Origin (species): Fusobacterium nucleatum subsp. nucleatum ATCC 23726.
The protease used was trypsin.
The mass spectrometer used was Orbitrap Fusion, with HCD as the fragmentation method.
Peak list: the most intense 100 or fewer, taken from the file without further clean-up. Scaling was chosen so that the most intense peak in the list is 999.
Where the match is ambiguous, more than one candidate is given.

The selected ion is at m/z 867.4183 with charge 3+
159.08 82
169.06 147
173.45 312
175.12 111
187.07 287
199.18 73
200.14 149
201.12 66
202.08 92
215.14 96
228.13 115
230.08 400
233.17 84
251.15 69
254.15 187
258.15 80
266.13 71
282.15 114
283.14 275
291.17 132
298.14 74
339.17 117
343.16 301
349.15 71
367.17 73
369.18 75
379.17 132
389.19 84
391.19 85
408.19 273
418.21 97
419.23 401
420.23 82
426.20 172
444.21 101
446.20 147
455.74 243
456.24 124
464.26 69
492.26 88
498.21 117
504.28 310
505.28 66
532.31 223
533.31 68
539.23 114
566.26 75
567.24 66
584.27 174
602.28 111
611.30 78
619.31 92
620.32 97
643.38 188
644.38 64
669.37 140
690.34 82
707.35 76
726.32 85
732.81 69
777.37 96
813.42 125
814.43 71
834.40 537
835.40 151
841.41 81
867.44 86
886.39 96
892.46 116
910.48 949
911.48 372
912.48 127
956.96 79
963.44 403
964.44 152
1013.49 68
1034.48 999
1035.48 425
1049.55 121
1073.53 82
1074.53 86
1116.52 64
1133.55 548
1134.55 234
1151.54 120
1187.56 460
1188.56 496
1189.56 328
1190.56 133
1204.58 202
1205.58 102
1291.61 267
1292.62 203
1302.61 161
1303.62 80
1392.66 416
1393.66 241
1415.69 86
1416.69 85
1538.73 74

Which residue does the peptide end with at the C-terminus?
The residue is lysine (K).

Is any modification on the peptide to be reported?
No, there is none to report.

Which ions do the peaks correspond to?
ion	m/z
y3 +SGK	291.17
y5 +GA	419.23
y6 +I	532.31
y7 +H	669.37
y9 +GS	813.42
y10 +P	910.48
y10++	455.74
y11 +Y	1073.53
y13 +DN	1302.61
y14 +I	1415.69
y18++	956.96
y19++ +I	1013.49
b2 +EG	187.07
b5 +IGS	444.21
y6-NH3++	258.15
y10-H2O	892.46
b2-H2O	169.06
b3-H2O	282.15
b4-H2O	339.17
b5-H2O	426.20
b11-H2O++	584.27
a2	159.08
internal-GIG	228.13
internal-PGSH	379.17
internal-IGSM	389.19
internal-PGSHI	492.26
internal-MTHQ	498.21
y5 isotope	420.23
y10++ isotope	456.24
y6 isotope	533.31
y9 isotope	814.43
y10 isotope	911.48
y10 2nd isotope	912.48
y11 isotope	1074.53
y13 isotope	1303.62
y14 isotope	1416.69

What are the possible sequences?
#1 EGIGSMIMTHQIDNYPGSHIGASGK	very likely
Apparently also in the isolation window: NDITSAVAEGSADISER (2+), giving y1 175.12, b2 230.08, b3 343.16, y3 391.19, y4 504.28, b6 602.28, y5 619.31, y6 690.34, y7 777.37, y8 834.40, y9 963.44, y10 1034.48, b12 1116.52, y11 1133.55, y12 1204.58, y13 1291.61, y14 1392.66